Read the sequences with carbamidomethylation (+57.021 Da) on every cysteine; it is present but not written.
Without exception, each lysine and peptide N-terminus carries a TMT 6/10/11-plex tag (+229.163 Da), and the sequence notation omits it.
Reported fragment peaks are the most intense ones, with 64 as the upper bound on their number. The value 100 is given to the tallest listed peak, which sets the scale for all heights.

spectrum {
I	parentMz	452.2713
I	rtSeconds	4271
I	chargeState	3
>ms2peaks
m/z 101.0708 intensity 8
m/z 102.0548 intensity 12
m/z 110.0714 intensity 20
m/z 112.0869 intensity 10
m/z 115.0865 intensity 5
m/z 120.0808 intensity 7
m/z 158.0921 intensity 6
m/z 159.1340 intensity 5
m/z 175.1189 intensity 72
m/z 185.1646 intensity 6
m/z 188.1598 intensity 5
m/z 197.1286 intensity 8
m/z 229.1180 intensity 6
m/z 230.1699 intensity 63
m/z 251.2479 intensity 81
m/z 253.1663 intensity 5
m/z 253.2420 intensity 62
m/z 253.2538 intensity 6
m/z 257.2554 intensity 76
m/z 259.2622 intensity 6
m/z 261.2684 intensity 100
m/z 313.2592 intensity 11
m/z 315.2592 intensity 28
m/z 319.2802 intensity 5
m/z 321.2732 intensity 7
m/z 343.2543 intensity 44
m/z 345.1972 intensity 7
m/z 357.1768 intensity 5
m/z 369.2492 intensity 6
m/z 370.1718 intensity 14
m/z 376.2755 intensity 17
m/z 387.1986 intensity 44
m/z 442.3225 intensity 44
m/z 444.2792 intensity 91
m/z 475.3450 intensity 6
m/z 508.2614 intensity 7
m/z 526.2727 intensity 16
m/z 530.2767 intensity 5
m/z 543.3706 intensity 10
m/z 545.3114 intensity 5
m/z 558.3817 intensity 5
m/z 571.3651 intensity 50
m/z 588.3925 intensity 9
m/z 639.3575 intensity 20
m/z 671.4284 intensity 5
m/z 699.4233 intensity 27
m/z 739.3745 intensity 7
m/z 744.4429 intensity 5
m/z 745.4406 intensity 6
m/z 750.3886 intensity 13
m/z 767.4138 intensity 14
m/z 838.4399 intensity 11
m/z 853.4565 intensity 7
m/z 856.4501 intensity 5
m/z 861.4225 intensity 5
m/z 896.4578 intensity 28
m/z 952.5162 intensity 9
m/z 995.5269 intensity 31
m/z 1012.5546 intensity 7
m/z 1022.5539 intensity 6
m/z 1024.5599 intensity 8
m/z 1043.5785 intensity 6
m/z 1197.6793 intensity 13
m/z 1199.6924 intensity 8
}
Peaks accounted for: 175.12 = y1 | 387.20 = y3 | 1012.55 = y8 | 343.25 = b1 | 442.32 = b2 | 571.37 = b3 | 699.42 = b4 | 158.09 = y1-NH3 | 370.17 = y3-NH3 | 526.27 = y4-NH3 | 639.36 = y5-NH3 | 767.41 = y6-NH3 | 896.46 = y7-NH3 | 995.53 = y8-NH3 | 315.26 = a1 | 543.37 = a3 | 671.43 = a4 | 357.18 = int VEQ | 101.07 = immonium Q | 102.05 = immonium E | 112.09 = immonium R-NH3 | 230.17 = intact tag
Sequence: IVEQIRPDR [near certain, 99%]
Mods: only the fixed ones; Elemental formula: C56[13C]4H104N17[15N]O17; Precursor error: -0.8 ppm; Intensity explained: 45%; Order not shown by the fragments: I5-R6, P7-D8

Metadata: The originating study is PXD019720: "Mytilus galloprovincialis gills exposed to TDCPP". Organism of origin: Mytilus galloprovincialis. Recorded for this sample: run type: fraction series; material: gills; mixed conditions: control, solvent control (acetone) and TDCPP 10 µg/L at 7 and 28 days; extract: high pH reversed-phase peptide fraction; fraction: fraction 4. Protease: trypsin. Data acquired on LTQ Orbitrap Elite.